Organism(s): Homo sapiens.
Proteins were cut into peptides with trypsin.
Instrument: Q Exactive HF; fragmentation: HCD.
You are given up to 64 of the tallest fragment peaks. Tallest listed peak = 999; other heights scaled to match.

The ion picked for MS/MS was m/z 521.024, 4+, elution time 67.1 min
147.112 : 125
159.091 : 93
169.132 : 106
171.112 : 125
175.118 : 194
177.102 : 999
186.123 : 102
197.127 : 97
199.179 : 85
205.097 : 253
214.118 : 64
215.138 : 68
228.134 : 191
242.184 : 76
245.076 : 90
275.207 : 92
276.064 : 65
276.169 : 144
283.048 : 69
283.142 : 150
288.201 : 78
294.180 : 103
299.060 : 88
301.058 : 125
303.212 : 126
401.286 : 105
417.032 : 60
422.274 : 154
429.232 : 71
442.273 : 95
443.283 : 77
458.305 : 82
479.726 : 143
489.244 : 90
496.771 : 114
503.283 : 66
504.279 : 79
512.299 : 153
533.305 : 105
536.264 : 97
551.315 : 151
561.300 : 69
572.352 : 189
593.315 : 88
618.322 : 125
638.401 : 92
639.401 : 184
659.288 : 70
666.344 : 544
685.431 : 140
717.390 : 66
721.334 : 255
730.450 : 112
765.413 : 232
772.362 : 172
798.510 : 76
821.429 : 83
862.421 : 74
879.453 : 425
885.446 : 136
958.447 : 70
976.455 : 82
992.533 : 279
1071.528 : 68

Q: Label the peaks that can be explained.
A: 147.112 (y1 +K), 275.207 (y2 +K), 422.274 (y3 +F), 551.315 (y4 +E), 666.344 (y5 +D), 765.413 (y6 +V), 879.453 (y7 +N), 992.533 (y8 +L), 496.771 (y8²⁺), 205.097 (b2 +GF), 561.300 (b5 +LKD), 721.334 (b6 +C[Carbamidomethyl]), 976.455 (b9 +PTG), 533.305 (y4-H2O), 862.421 (y7-NH3), 958.447 (b9-H2O), 479.726 (b9-H2O²⁺), 1071.528 (b10-H2O), 536.264 (b10-H2O²⁺), 177.102 (a2), 171.112 (int GI), 186.123 (int NV-CO), 214.118 (int NV), 228.134 (int LN), 242.184 (int LK), 245.076 (int DE), 276.064 (int DC[Carbamidomethyl]), 276.169 (int FK), 504.279 (int FLKD)

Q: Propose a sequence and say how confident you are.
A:
1. GFLKDC[Carbamidomethyl]PTGILNVDEFKK [0.99]